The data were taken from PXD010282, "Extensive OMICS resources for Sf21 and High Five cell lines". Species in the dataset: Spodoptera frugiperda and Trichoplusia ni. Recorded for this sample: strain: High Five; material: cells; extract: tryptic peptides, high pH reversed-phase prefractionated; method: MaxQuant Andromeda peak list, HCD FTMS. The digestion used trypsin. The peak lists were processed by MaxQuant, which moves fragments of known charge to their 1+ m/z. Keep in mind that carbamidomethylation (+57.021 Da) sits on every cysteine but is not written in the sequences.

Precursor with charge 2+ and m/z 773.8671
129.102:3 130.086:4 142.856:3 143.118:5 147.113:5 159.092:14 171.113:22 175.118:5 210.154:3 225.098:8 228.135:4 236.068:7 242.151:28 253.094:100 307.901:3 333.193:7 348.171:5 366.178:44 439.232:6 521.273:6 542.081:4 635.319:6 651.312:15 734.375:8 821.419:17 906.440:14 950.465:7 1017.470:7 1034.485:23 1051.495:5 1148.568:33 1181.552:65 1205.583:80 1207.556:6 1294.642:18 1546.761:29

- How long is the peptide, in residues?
  Number of residues: 13.

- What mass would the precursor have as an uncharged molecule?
  It comes to 1545.720 Da, via (m/z − 1.00728) × 2.

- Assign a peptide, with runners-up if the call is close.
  {"DHLFQGDVNSTWK": 0.99}

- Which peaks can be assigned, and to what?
  y1-H2O = 129.102, y1-NH3 = 130.086, y1 = 147.113, immonium W = 159.092, a2 = 225.098, b2 = 253.094, y2 = 333.193, b3-H2O = 348.171, b3 = 366.178, y4 = 521.273, y5 = 635.319, y6 = 734.375, y8 = 906.440, y9-NH3 = 1017.470, y9 = 1034.485, y10 = 1181.552, y11 = 1294.642

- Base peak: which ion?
  The peak at m/z 253.094 is the ion b2, which here means the first 2 residues (DH), charge 1+.

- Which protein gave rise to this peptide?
  THO complex subunit 4 isoform X1 (LOC113499040, A0A7E5W3G4, Trichoplusia ni), residues 73 to 85.

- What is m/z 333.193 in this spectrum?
  Peak at m/z 333.193, assigned y2: the last 2 residues (WK), charge 1+.